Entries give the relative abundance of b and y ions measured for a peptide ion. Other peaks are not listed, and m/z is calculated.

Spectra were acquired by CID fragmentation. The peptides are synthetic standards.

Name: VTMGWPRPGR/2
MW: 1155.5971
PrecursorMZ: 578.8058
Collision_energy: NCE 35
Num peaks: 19
175.119 22 y1
201.123 11 b2
291.677 33 y5(2+)
329.193 61 y3
384.717 28 y6(2+)
389.185 17 b4
413.228 50 y7(2+)
414.713 11 b7(2+)
463.239 11 b8(2+)
478.748 78 y8(2+)
485.294 11 y4
491.750 22 b9(2+)
529.272 100 y9(2+)
672.317 6 b6
768.426 22 y6
825.448 33 y7
828.419 61 b7
956.488 22 y8
982.493 39 b9

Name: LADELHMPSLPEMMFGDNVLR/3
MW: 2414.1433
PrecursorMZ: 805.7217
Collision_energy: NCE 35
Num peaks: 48
288.203 7 y2
300.155 3 b3
337.185 2 y6(2+)
340.174 1 b6(2+)
387.271 3 y3
410.719 5 y7(2+)
429.198 4 b4
454.221 5 b8(2+)
476.239 2 y8(2+)
497.737 4 b9(2+)
501.314 12 y4
542.282 10 b5
554.279 8 b10(2+)
602.805 6 b11(2+)
606.281 2 y10(2+)
616.341 23 y5
654.807 100 y11(2+)
667.326 19 b12(2+)
673.363 95 y6
679.341 9 b6
711.349 14 y12(2+)
732.847 32 b13(2+)
754.865 8 y13(2+)
798.367 6 b14(2+)
810.381 3 b7
820.431 90 y7
868.912 5 y15(2+)
871.901 53 b15(2+)
900.412 22 b16(2+)
907.434 5 b8
937.442 4 y16(2+)
951.472 30 y8
957.925 17 b17(2+)
993.984 12 y17(2+)
994.466 9 b9
1014.947 14 b18(2+)
1058.505 4 y18(2+)
1064.481 25 b19(2+)
1082.512 13 y9
1107.550 54 b10
1116.018 5 y19(2+)
1121.023 27 b20(2+)
1151.537 3 y20(2+)
1204.603 2 b11
1211.555 5 y10
1308.608 7 y11
1333.646 5 b12
1464.686 4 b13

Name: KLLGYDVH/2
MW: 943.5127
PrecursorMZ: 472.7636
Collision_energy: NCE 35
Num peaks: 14
156.077 29 y1
242.186 7 b2
255.145 72 y2
352.174 1 y6(2+)
355.270 8 b3
370.172 5 y3
412.292 2 b4
533.235 4 y4
575.355 5 b5
590.257 23 y5
690.382 100 b6
703.341 51 y6
789.451 28 b7
816.425 38 y7

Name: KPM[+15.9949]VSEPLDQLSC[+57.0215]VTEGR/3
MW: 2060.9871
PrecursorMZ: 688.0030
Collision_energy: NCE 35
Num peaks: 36
232.140 12 y2
344.670 3 b6(2+)
361.183 18 y3
393.197 3 b7(2+)
404.685 7 y7(2+)
449.739 1 b8(2+)
461.227 5 y8(2+)
462.231 45 y4
472.259 4 b4
507.252 11 b9(2+)
525.256 6 y9(2+)
559.291 2 b5
561.299 23 y5
571.282 34 b10(2+)
582.769 10 y10(2+)
627.824 100 b11(2+)
639.311 2 y11(2+)
671.340 36 b12(2+)
721.330 37 y6
751.355 14 b13(2+)
752.359 3 y13(2+)
785.386 2 b7
795.875 2 y14(2+)
800.889 37 b14(2+)
808.362 99 y7
851.413 22 b15(2+)
898.470 16 b8
915.934 41 b16(2+)
921.446 18 y8
944.445 5 b17(2+)
1013.497 11 b9
1049.504 4 y9
1141.556 6 b10
1164.531 4 y10
1254.640 5 b11
1341.672 1 b12

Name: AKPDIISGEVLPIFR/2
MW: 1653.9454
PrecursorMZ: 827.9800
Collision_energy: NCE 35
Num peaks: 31
322.187 3 y2
412.219 6 b4
435.271 1 y3
456.245 1 b9(2+)
509.290 2 y9(2+)
525.303 6 b5
532.324 82 y4
565.832 2 y10(2+)
610.848 4 b12(2+)
622.374 3 y11(2+)
638.387 17 b6
645.408 39 y5
667.390 12 b13(2+)
679.888 4 y12(2+)
725.419 12 b7
728.414 97 y13(2+)
744.477 25 y6
782.441 7 b8
792.461 6 y14(2+)
873.519 13 y7
911.483 8 b9
930.541 52 y8
1010.552 17 b10
1017.573 100 y9
1123.636 40 b11
1130.657 57 y10
1243.741 16 y11
1333.773 3 b13
1358.768 4 y12
1455.821 44 y13
1480.841 3 b14

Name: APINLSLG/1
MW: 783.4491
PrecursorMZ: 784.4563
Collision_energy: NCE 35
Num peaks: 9
276.155 1 y3
282.181 2 b3
396.224 14 b4
503.282 7 y5
509.308 59 b5
596.340 34 b6
616.366 1 y6
709.424 100 b7
713.419 3 y7

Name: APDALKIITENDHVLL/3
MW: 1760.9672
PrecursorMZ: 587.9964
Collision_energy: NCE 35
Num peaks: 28
245.186 7 y2
284.124 4 b3
344.254 4 y3
355.161 5 b4
411.758 3 b8(2+)
420.217 1 y7(2+)
462.282 2 b9(2+)
468.245 5 b5
470.740 4 y8(2+)
481.313 3 y4
526.803 11 b10(2+)
527.282 4 y9(2+)
596.340 3 y5
641.338 4 b12(2+)
647.872 11 y11(2+)
704.414 7 y12(2+)
709.424 21 b7
710.383 22 y6
739.932 15 y13(2+)
759.402 35 b14(2+)
797.446 59 y14(2+)
815.944 100 b15(2+)
822.508 5 b8
839.426 4 y7
845.972 7 y15(2+)
923.556 2 b9
940.473 9 y8
1053.557 1 y9

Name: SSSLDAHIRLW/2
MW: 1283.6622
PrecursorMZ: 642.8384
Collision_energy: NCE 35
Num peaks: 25
205.097 10 y1
262.103 3 b3
318.181 15 y2
362.716 7 y5(2+)
375.187 2 b4
398.235 8 y6(2+)
455.748 17 y7(2+)
474.282 92 y3
484.251 100 b9(2+)
490.214 11 b5
512.290 30 y8(2+)
540.793 63 b10(2+)
555.806 68 y9(2+)
561.251 6 b6
587.366 68 y4
599.322 13 y10(2+)
698.310 37 b7
724.425 73 y5
795.462 59 y6
811.394 45 b8
910.489 56 y7
967.496 27 b9
1023.573 8 y8
1080.580 16 b10
1110.605 6 y9

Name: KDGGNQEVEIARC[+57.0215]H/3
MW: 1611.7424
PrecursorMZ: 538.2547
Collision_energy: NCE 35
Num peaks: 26
156.077 2 y1
244.129 1 b2
272.126 2 y4(2+)
316.107 2 y2
328.668 8 y5(2+)
365.162 5 b7(2+)
393.190 6 y6(2+)
414.696 1 b8(2+)
442.724 12 y7(2+)
472.209 11 y3
479.217 2 b9(2+)
507.245 4 y8(2+)
543.246 10 y4
571.278 2 b11(2+)
600.274 4 b6
628.296 2 y10(2+)
649.328 7 b12(2+)
656.330 22 y5
685.318 21 y12(2+)
729.316 32 b7
742.831 100 y13(2+)
785.372 27 y6
828.385 6 b8
884.441 6 y7
957.427 9 b9
1013.483 2 y8

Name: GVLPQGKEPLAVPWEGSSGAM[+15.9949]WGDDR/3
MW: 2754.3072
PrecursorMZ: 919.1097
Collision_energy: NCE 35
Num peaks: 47
290.146 2 y2
405.173 2 y3
462.194 3 y4
495.293 1 b5
505.703 1 y9(2+)
510.298 3 b10(2+)
545.816 8 b11(2+)
549.219 2 y10(2+)
552.314 1 b6
577.730 2 y11(2+)
595.351 17 b12(2+)
642.251 4 y12(2+)
643.877 4 b13(2+)
648.274 11 y5
680.409 3 b7
735.291 2 y13(2+)
736.917 5 b14(2+)
783.818 100 y14(2+)
795.309 12 y6
801.438 10 b15(2+)
809.452 4 b8
829.949 29 b16(2+)
833.352 15 y15(2+)
866.346 10 y7
868.870 3 y16(2+)
873.465 11 b17(2+)
906.504 5 b9
945.491 2 b19(2+)
981.010 6 b20(2+)
1010.400 8 y9
1019.588 8 b10
1038.460 3 y19(2+)
1054.528 9 b21(2+)
1090.625 9 b11
1097.432 9 y10
1131.018 2 y21(2+)
1147.567 14 b22(2+)
1154.453 17 y11
1176.078 3 b23(2+)
1189.694 59 b12
1233.592 5 b24(2+)
1243.574 12 y23(2+)
1283.496 4 y12
1291.105 3 b25(2+)
1469.575 2 y13
1472.826 1 b14
1566.628 27 y14

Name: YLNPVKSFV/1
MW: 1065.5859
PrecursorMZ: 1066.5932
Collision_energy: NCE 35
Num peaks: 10
391.198 8 b3
480.282 28 y4
488.250 7 b4
587.319 37 b5
676.403 71 y6
715.414 22 b6
790.446 26 y7
802.446 57 b7
903.530 3 y8
949.514 100 b8

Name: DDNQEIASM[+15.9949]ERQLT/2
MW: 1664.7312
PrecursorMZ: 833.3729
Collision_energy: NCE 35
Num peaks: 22
473.163 3 b4
517.309 6 y4
602.205 8 b5
646.352 8 y5
653.272 3 b11(2+)
661.324 3 y11(2+)
715.289 11 b6
717.302 28 b12(2+)
718.346 7 y12(2+)
773.844 100 b13(2+)
775.859 14 y13(2+)
786.326 10 b7
793.387 7 y6
873.358 4 b8
880.419 23 y7
951.456 25 y8
1020.394 3 b9
1064.541 9 y9
1149.436 3 b10
1193.583 4 y10
1305.538 6 b11
1433.596 3 b12

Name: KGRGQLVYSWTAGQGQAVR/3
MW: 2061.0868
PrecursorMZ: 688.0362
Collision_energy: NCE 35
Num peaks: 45
274.187 6 y2
320.698 4 b6(2+)
329.685 1 y6(2+)
342.225 2 b3
345.224 7 y3
370.232 12 b7(2+)
393.714 3 y8(2+)
399.246 2 b4
444.238 6 y9(2+)
451.764 11 b8(2+)
473.283 9 y4
495.280 16 b9(2+)
527.305 5 b5
530.305 39 y5
537.278 11 y10(2+)
580.794 8 y11(2+)
588.320 29 b10(2+)
638.844 39 b11(2+)
640.389 8 b6
658.363 23 y6
662.326 7 y12(2+)
674.362 78 b12(2+)
702.873 7 b13(2+)
711.860 7 y13(2+)
715.385 100 y7
739.457 19 b7
766.902 40 b14(2+)
768.402 12 y14(2+)
786.422 77 y8
795.413 12 b15(2+)
832.431 1 y15(2+)
859.442 16 b16(2+)
860.942 7 y16(2+)
887.469 59 y9
894.961 8 b17(2+)
902.521 15 b8
938.992 3 y17(2+)
944.495 34 b18(2+)
967.503 36 y18(2+)
989.553 7 b9
1073.549 11 y10
1160.581 9 y11
1175.632 6 b10
1276.680 1 b11
1323.644 3 y12

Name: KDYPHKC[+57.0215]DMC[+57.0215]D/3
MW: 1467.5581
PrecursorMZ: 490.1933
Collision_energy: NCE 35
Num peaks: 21
244.129 4 b2
294.075 24 y2
321.156 4 b5(2+)
385.203 6 b6(2+)
407.193 14 b3
425.116 32 y3
465.219 4 b7(2+)
483.167 4 y7(2+)
504.245 13 b4
522.732 43 b8(2+)
531.694 14 y8(2+)
540.143 5 y4
588.252 36 b9(2+)
613.225 27 y9(2+)
641.304 7 b5
668.268 69 b10(2+)
670.739 100 y10(2+)
700.174 6 y5
769.399 4 b6
828.268 10 y6
929.430 2 b7